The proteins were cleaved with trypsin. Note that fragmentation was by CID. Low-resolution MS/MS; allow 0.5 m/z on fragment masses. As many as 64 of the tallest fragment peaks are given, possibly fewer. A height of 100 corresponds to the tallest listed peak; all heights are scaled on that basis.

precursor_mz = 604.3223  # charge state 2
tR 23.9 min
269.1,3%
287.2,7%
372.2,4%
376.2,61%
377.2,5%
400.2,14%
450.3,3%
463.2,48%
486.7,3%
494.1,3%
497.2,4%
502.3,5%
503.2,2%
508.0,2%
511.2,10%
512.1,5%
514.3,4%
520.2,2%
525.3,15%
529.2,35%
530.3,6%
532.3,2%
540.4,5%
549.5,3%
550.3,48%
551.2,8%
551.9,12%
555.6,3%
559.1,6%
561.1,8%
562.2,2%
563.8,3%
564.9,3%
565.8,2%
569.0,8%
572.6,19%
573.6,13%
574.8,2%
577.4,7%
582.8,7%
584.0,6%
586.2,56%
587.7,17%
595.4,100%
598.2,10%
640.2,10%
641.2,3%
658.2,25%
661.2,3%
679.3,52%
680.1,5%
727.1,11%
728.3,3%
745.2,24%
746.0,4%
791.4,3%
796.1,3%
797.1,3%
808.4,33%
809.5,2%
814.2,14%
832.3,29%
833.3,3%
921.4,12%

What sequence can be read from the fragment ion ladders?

Precursor m/z 604.3223 at 2+ works out to 1206.630 Da neutral mass.

Stepping through the y ions from the C-terminus, beginning from water plus a proton (19.018):
y1 376.2: +357.2 = K(+229.16)
y2 463.2: +87.0 = S
y3 550.3: +87.1 = S
y4 679.3: +129.0 = E
y5 808.4: +129.1 = E
y6 921.4: +113.0 = L/I
Last y ion to whole peptide (MH+): 286.2 = unidentified residues

The b ions, taken from the N-terminus, build up from a proton (1.007):
b? 287.2: +286.2 = unidentified residues
b? 400.2: +113.0 = L/I
b? 529.2: +129.0 = E
b? 658.2: +129.0 = E
b? 745.2: +87.0 = S
b? 832.3: +87.1 = S
Final b -> MH+ less water: 357.3 = K(+229.16)

These singly charged ions give only part of the sequence: [286.2]LEESSK(tmt). L is written for L/I.

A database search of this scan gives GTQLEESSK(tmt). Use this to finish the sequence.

GTQ weighs 286.128, for the gap of 286.2.
Whole peptide: calculated 1206.629 Da, measured 1206.630.

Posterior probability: 99%
Peaks accounted for:
269.1  b3-H2O
287.2  b3
372.2  a4
376.2  y1
377.2  y1 iso1
400.2  b4
463.2  y2
511.2  b5-H2O
525.3  y7^2
529.2  b5
530.3  b5 iso1
532.3  y3-H2O
550.3  y3
551.2  y3 iso1
595.4  precursor-H2O^2
640.2  b6-H2O
658.2  b6
679.3  y4
680.1  y4 iso1
745.2  b7
746.0  b7 iso1
791.4  y5-NH3
808.4  y5
809.5  y5 iso1
814.2  b8-H2O
832.3  b8
833.3  b8 iso1
921.4  y6